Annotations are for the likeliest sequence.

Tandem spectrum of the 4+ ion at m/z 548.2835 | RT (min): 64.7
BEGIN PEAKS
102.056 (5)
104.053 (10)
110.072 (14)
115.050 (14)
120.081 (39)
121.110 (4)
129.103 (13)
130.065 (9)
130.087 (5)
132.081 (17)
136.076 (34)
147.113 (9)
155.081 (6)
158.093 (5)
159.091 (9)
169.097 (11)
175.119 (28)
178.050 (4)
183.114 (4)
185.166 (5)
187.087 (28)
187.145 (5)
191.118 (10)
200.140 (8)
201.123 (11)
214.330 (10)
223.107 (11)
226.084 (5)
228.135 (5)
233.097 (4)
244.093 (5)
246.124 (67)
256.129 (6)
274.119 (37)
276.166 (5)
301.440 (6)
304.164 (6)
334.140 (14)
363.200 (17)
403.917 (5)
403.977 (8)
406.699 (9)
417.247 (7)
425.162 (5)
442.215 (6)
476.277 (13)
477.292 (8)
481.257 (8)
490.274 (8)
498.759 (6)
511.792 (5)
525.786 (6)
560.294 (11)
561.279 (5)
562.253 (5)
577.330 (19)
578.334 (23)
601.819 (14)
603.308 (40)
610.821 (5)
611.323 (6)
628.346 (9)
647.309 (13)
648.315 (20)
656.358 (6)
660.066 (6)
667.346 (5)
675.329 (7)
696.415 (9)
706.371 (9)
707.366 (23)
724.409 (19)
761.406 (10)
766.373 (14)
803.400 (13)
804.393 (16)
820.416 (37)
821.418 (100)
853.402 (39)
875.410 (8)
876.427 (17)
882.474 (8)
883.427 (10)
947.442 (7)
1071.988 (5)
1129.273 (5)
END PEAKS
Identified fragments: 175.119 (y1 +R) | 304.164 (y2 +E) | 417.247 (y3 +L) | 603.308 (y5 +GE) | 766.373 (y6 +Y) | 853.402 (y7 +S) | 724.409 (b7) | 490.274 (b10++ +PAS) | 525.786 (b11++ +A) | 158.093 (y1-NH3) | 803.400 (y16-NH3++) | 481.257 (b10-H2O++) | 560.294 (b12-H2O++) | 610.821 (b13-H2O++) | 611.323 (b13-NH3++) | 696.415 (a7) | 256.129 (int PAS) | 102.056 (imm E) | 136.076 (imm Y)
Interpretation: GRKEPGVPASASTVSYGELER
Match confidence: very likely
Modifications: none; Error: -1.3 ppm; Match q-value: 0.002; From protein: Myosin heavy chain 14 (MYH14, A0A8D1YSS1); Residues: 225-245; Organism: Sus scrofa; Residues whose order the peaks leave open: G1-V7, P8-S10, S12-V14, G17-E18

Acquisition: Species: Sus scrofa domesticus. The digesting enzyme was trypsin. Instrument and fragmentation method: Q Exactive HF, HCD.